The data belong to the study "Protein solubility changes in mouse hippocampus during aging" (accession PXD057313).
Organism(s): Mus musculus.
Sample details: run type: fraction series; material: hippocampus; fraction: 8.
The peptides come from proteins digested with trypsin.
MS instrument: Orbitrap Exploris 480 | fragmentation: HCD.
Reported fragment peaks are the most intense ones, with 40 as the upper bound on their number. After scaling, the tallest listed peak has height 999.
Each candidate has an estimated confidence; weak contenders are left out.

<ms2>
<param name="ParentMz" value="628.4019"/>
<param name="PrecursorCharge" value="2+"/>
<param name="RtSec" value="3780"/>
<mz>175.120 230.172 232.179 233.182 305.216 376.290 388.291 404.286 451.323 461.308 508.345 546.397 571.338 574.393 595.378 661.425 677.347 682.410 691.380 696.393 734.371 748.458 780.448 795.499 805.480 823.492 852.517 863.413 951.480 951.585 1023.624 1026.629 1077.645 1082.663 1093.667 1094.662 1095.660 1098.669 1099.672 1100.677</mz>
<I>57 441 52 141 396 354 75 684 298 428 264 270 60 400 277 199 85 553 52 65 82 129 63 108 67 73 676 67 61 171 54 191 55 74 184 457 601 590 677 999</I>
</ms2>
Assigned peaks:
m/z 305.216: whole tag
m/z 376.290: a1
m/z 404.286: b1
m/z 451.323: y1
m/z 461.308: b2
m/z 508.345: y2
m/z 546.397: a3
m/z 574.393: b3
m/z 595.378: y3
m/z 661.425: b4
m/z 682.410: y4
m/z 748.458: b5
m/z 795.499: y5
m/z 805.480: b6
m/z 852.517: y6
Peptide call: (tmtpro)-VGISSGK(tmtpro)
Estimated confidence: almost certain
Theoretical neutral mass: 1254.7793 Da
Error: +7.9 ppm
Share of listed intensity explained: 48%
Bonds covered: 6 of 6
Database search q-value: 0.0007
Protein: CCA tRNA nucleotidyltransferase 1, mitochondrial (Trnt1, Q8K1J6)
Position in protein: 396-402
Organism: Mus musculus
Observed mass: 1254.789 Da
Order taken from the database: none